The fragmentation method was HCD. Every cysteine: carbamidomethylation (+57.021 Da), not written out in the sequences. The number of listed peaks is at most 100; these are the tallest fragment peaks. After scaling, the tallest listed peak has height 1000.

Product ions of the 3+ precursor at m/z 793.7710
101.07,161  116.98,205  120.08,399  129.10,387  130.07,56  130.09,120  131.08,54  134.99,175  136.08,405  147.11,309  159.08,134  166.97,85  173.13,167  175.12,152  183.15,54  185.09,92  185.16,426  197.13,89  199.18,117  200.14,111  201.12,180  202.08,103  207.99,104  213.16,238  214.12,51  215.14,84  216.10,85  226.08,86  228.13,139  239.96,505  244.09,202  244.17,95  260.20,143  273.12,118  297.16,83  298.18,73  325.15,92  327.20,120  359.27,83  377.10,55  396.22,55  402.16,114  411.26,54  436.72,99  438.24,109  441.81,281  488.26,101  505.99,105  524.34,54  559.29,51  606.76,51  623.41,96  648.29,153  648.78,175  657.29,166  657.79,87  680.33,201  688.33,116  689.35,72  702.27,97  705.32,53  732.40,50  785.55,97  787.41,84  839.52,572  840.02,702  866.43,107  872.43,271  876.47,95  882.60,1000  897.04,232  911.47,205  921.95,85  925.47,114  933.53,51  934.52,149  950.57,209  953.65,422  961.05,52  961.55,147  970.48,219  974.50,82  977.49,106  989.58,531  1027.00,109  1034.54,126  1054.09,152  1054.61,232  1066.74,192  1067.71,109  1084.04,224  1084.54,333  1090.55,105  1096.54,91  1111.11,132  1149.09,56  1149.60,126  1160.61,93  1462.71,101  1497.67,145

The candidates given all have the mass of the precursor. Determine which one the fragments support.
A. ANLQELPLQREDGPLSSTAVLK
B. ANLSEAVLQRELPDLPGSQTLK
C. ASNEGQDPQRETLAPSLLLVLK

Choice C, ASNEGQDPQRETLAPSLLLVLK. Matches (b and y ions) = 3 for A, 2 for B and 21 for C.

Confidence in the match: almost certain, 99%
Assigned peaks: 101.07 is immonium Q, 129.10 is y1-H2O, 130.09 is y1-NH3, 131.08 is a2, 147.11 is y1, 159.08 is b2, 260.20 is y2, 273.12 is b3, 359.27 is y3, 402.16 is b4, 411.26 is internal-PSLL, 441.81 is y8++, 524.34 is internal-PSLLL, 606.76 is b11++, 623.41 is internal-PSLLLV, 648.29 is b12-H2O++, 648.78 is b12-NH3++, 657.29 is b12++, 702.27 is b7, 705.32 is b13-NH3++, 785.55 is y7, 839.52 is y15++, 840.02 is y15++ isotope, 882.60 is y8, 897.04 is y16++, 953.65 is y9, 961.05 is y17++, 989.58 is y18++, 1054.09 is y19++, 1066.74 is y10, 1111.11 is y20++, 1497.67 is b14